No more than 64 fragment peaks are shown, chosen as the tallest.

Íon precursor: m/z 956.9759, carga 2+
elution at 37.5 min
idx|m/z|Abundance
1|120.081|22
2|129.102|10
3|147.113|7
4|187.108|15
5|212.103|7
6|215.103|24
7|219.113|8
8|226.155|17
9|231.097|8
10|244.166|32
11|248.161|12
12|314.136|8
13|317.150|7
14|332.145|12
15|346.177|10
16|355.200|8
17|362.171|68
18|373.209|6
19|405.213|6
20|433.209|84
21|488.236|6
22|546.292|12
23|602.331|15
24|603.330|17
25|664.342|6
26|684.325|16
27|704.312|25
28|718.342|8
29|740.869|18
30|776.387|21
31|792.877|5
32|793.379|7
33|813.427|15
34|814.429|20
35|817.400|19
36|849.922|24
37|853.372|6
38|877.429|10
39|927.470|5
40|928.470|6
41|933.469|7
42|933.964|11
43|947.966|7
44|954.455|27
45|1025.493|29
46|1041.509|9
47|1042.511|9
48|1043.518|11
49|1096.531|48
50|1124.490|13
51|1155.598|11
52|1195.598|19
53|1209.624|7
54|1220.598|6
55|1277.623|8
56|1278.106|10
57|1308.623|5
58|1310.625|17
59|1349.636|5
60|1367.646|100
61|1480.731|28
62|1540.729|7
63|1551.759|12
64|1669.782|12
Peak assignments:
y1 +K	147.113
y2 +P	244.166
y4 +ED	488.236
y6 +SE	704.312
y8 +HI	954.455
y9 +A	1025.493
y11 +VA	1195.598
y12 +D	1310.625
y13 +G	1367.646
y13(2+)	684.325
y14 +I	1480.731
y14(2+)	740.869
y15 +A	1551.759
y15(2+)	776.387
y16(2+) +F	849.922
b2 +DV	215.103
b3 +F	362.171
b4 +A	433.209
b5 +I	546.292
b7 +GD	718.342
b12	1209.624
b16	1669.782
y1-18	129.102
y2-18	226.155
y13-18	1349.636
a2	187.108
a4	405.213
prec-18(2+)	947.966
internal-FA	219.113
imm(F)	120.081
Top candidate: DVFAIGDVAAHISEEDPK (confidence 0.50); or DVFAIGDVAAHISEDEPK (confidence 0.35)

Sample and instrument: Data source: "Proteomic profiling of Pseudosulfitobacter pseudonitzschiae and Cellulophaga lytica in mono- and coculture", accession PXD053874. Organisms in this study: Cellulophaga lytica and Pseudosulfitobacter pseudonitzschiae. Experimental condition: material: cells from agar colonies; medium: RMAR agar (1.2% agar). Protein cleavage by trypsin. Acquired on Orbitrap Exploris 480 with HCD.